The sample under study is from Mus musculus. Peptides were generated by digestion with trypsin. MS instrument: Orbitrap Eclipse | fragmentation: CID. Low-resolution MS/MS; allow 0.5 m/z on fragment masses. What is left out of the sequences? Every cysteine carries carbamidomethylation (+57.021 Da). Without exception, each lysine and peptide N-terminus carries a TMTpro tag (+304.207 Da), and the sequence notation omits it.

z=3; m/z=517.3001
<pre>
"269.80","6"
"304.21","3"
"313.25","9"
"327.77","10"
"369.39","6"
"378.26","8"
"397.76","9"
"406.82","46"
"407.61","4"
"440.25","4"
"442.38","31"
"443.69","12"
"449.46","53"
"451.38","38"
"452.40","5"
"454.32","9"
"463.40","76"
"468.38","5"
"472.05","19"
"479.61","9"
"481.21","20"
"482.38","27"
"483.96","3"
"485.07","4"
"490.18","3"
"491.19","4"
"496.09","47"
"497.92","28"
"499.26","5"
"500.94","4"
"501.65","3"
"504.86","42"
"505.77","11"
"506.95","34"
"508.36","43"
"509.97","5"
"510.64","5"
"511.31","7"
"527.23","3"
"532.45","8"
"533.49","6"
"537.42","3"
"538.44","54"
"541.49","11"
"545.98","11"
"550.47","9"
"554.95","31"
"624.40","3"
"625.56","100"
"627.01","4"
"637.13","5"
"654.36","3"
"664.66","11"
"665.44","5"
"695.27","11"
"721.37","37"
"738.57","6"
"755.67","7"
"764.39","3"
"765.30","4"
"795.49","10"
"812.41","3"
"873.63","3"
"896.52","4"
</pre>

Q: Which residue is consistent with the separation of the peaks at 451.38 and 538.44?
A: For a gap of 87.06, the match is serine (S), with residue mass 87.03.

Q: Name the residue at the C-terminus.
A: K, lysine.

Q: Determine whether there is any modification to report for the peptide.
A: No modification to report.

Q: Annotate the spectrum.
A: y1 at 451.38, y2 at 538.44, y3 at 625.56, y3^2+ at 313.25, y4 at 738.57, y5 at 795.49, y6 at 896.52, y8^2+ at 554.95, b1 at 442.38, b3 at 654.36, b3^2+ at 327.77, b4^2+ at 378.26, b5 at 812.41, b5^2+ at 406.82, b6^2+ at 463.40, b8^2+ at 550.47, y8-H2O^2+ at 545.98, b5-H2O^2+ at 397.76, b6-H2O^2+ at 454.32, b8-H2O^2+ at 541.49, y1 M+1 at 452.40

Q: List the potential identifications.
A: HPDTGISSK (high)

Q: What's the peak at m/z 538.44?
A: The ion y2 accounts for m/z 538.44: the last 2 residues (SK), charge 1+.